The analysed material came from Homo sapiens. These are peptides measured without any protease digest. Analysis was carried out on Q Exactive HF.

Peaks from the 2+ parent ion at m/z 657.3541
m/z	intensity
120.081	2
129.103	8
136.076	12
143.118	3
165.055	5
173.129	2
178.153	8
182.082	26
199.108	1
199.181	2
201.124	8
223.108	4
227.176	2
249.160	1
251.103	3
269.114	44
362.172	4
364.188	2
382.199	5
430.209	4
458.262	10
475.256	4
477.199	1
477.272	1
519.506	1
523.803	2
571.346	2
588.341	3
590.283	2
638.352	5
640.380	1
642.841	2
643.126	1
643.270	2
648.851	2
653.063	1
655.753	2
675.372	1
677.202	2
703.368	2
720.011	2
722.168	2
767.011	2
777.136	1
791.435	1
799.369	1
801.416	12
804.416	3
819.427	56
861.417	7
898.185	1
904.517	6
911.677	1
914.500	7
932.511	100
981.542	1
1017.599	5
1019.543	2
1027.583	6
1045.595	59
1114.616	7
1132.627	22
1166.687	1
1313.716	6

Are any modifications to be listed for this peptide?
None.

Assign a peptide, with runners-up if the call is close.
{"KTLDPTYILSY": "high"}

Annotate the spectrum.
136.076 imm(Y) | 173.129 LS-CO internal | 182.082 y1 | 199.108 PT internal | 199.181 IL-CO internal | 201.124 LS internal | 227.176 IL internal | 251.103 y2-H2O | 269.114 y2 | 362.172 PTY internal | 364.188 y3-H2O | 382.199 y3 | 458.262 b4 | 475.256 PTYI internal | 477.199 DPTY internal | 477.272 y4-H2O | 588.341 PTYIL internal | 638.352 b6-H2O | 675.372 PTYILS internal | 791.435 a7 | 801.416 b7-H2O | 819.427 b7 | 904.517 a8 | 914.500 b8-H2O | 932.511 b8 | 1017.599 a9 | 1027.583 b9-H2O | 1045.595 b9 | 1114.616 b10-H2O | 1132.627 b10

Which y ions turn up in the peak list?
y1, y2 and y3.

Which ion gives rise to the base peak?
The peak at m/z 932.511 is assigned to b8, which represents the first 8 residues (KTLDPTYI), charge 1+.

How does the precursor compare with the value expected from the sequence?
A theoretical m/z of 657.3530 puts the error at +1.7 ppm.